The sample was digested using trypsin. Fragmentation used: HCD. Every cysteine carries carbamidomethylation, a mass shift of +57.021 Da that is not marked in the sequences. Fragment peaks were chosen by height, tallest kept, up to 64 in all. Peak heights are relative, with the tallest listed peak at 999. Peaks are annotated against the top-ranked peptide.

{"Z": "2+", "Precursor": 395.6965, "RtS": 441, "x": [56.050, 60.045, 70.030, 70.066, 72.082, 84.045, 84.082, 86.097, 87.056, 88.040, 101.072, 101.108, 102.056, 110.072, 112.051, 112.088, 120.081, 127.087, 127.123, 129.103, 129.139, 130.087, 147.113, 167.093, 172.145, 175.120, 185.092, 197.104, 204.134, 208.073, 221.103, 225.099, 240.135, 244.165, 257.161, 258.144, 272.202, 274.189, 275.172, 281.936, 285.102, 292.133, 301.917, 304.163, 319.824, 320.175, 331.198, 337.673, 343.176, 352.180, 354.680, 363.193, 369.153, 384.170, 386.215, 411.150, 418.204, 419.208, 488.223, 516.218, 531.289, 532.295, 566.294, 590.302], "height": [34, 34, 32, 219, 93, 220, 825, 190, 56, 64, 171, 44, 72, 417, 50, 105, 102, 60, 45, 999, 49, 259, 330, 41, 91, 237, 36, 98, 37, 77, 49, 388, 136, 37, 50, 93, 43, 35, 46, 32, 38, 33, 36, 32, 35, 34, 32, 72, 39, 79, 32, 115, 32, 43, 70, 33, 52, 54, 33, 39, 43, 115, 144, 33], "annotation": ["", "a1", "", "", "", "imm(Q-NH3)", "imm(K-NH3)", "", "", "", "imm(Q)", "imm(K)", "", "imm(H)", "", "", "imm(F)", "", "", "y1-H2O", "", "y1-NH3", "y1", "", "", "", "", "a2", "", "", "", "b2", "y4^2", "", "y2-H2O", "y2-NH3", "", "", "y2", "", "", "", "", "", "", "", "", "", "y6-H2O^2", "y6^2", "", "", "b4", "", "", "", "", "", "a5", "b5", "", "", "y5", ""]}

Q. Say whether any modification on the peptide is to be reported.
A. No, nothing to report.

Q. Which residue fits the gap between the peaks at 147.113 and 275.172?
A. Taking the difference yields 128.059, in agreement with glutamine (Q), residue mass 128.059.

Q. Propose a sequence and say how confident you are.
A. SHSGFQK
How sure: 0.99
Close rivals: none

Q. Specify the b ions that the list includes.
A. b2, b4 and b5.

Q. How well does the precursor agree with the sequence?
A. The calculated m/z equals 395.6958; accordingly, the error equals +1.9 ppm.

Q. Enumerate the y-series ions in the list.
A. y1, y2, y4, y5 and y6.

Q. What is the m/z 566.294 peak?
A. The ion y5 gives the peak at m/z 566.294; it corresponds to the last 5 residues (SGFQK), charge 1+.